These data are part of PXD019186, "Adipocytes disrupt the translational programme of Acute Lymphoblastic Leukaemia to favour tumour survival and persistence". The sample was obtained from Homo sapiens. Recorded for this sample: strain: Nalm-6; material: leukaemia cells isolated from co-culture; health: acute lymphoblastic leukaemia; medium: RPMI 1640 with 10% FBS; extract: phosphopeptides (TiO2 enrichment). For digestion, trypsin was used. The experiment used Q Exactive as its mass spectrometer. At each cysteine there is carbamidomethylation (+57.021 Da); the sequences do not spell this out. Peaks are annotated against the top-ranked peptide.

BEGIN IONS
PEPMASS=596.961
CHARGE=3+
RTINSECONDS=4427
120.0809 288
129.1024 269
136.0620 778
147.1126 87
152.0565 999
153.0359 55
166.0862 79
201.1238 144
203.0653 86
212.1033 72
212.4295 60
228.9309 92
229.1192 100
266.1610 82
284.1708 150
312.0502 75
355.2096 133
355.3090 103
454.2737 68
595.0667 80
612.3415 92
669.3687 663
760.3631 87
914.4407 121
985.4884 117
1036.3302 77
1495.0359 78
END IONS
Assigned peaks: 147.1126 y1 | 284.1708 y2 | 355.2096 y3 | 454.2737 y4 | 612.3415 y6 | 669.3687 y7 | 914.4407 y9 | 985.4884 y10 | 129.1024 y1-H2O | 266.1610 y2-H2O | 120.0809 imm(F)
Match: TGPSNSFLANMGGTVAHK
Certainty: high, 90%
Monoisotopic mass: 1787.8625 Da | Explained intensity: 41% | Species: Homo sapiens | Specificity: one end was not made by the enzyme | Stretches of unproven order: T1-L8, N10-M11, G13-T14